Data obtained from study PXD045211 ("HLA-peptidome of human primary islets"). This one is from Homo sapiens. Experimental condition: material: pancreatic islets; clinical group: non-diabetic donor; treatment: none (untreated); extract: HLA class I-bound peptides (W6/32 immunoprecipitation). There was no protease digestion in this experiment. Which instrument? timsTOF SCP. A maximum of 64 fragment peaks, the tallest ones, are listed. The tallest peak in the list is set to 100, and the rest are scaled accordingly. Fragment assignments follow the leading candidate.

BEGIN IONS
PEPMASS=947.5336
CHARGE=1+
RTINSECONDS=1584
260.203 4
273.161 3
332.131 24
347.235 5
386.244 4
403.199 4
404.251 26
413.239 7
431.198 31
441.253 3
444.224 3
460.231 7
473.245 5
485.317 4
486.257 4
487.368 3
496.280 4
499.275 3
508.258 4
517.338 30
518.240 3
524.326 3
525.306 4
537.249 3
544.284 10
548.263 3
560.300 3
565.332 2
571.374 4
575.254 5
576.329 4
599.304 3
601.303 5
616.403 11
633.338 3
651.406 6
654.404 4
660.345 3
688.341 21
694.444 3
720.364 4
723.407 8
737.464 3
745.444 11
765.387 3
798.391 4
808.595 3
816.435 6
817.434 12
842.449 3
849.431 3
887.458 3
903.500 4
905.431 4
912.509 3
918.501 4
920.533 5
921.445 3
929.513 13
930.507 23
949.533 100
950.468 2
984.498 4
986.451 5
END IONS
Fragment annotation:
* 260.203 = y2
* 347.235 = y3
* 404.251 = y4
* 517.338 = y5
* 616.403 = y6
* 745.444 = y7
* 332.131 = b3
* 431.198 = b4
* 544.284 = b5
* 601.303 = b6
* 688.341 = b7
* 816.435 = b8
* 386.244 = y4-H2O
* 403.199 = a4
* 660.345 = a7
* 929.513 = precursor-H2O
* 930.507 = precursor-NH3
* 273.161 = int GSK
* 413.239 = int AEVI
Proposed peptides:
1. MAEVIGSKL, 99%
Chemical formula: C41H74N10O13S
Calculated monoisotopic mass: 946.5158 Da
Backbone bonds with an ion: 7 of 8
Taxon: Homo sapiens
Precursor neutral mass: 946.526 Da